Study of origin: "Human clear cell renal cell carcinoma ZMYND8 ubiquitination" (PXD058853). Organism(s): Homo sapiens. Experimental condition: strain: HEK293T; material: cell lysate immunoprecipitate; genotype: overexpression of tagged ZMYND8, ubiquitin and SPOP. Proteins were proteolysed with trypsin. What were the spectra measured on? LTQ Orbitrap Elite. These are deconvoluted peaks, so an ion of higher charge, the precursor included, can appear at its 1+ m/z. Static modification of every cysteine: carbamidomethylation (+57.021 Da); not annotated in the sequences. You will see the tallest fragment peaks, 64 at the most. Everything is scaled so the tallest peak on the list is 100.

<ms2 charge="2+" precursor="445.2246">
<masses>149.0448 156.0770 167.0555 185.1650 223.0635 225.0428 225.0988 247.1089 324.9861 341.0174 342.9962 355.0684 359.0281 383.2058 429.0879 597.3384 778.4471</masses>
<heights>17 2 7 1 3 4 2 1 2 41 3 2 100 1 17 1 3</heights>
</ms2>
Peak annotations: y1 = 156.0770; y3 = 383.2058; y5 = 597.3384
Likeliest peptide: EYTINIH (possible, 60%)